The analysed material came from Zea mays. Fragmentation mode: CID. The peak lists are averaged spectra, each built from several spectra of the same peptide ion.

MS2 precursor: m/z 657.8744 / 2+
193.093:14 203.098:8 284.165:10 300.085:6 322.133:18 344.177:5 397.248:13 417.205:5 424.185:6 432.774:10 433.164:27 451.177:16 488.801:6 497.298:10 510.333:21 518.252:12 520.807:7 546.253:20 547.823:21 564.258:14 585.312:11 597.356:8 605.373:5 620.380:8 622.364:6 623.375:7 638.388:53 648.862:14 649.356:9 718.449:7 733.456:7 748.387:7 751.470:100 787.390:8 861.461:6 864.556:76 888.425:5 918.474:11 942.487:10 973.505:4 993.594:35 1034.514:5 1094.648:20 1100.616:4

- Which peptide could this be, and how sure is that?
  GYTELLQLLHK (prob. 99%)

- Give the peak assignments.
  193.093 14 a2
203.098 8 none
284.165 10 y2
300.085 6 none
322.133 18 b3
344.177 5 TEL internal
397.248 13 y3
417.205 5 none
424.185 6 none
432.774 10 y7^2+
433.164 27 b4-H2O
451.177 16 b4
488.801 6 none
497.298 10 y8^2+
510.333 21 y4
518.252 12 none
520.807 7 none
546.253 20 b5-H2O
547.823 21 y9^2+
564.258 14 b5
585.312 11 none
597.356 8 none
605.373 5 none
620.380 8 none
622.364 6 none
623.375 7 none
638.388 53 y5
648.862 14 parent-H2O^2+
649.356 9 parent-NH3^2+
718.449 7 none
733.456 7 none
748.387 7 none
751.470 100 y6
787.390 8 b7-H2O
861.461 6 none
864.556 76 y7
888.425 5 none
918.474 11 b8
942.487 10 none
973.505 4 none
993.594 35 y8
1034.514 5 none
1094.648 20 y9
1100.616 4 none